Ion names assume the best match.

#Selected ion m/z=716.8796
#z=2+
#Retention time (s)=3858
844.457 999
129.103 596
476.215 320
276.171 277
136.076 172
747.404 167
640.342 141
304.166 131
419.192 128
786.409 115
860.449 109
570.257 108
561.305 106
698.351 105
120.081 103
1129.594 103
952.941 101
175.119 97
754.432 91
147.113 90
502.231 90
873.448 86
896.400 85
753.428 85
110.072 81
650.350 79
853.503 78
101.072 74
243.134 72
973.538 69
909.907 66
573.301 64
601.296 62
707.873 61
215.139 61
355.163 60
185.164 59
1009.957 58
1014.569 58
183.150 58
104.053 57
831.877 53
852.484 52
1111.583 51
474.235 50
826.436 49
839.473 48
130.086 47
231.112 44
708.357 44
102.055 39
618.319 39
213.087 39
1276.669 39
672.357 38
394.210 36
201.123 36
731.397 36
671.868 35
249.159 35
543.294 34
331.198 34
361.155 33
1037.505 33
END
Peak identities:
imm. F 120.081
a1 129.103
y1-NH3 130.086
imm. Y 136.076
y1 147.113
a2 276.171
b2 304.166
b3 419.192
b4 476.215
int PPPYD 570.257
int PPYDK 601.296
y5 650.350
int PPPYDK 698.351
parent-H2O^2+ 707.873
parent-NH3^2+ 708.357
y6 747.404
y7-H2O 826.436
y7 844.457
y9 1014.569
y10-H2O 1111.583
y10 1129.594
y11 1276.669
Best match: [+57.0215]-VFDGIPPPYDKK
How sure: 0.90
Mods: carbamidomethylation on the N-terminus
Error: +3.4 ppm
Matched intensity: 59%
Bond coverage: 8 of 11
Measured neutral mass: 1431.745 Da
Order taken from the database: P8-K11

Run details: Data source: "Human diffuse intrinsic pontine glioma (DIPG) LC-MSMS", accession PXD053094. Sample: Homo sapiens. The sample: material: anti-Flag immunoprecipitate from whole-cell lysate; extract: Flag affinity pull-down, SDS-PAGE gel bands. Enzyme used for proteolysis: trypsin. MS2 spectra: HCD, acquired on Q Exactive HF.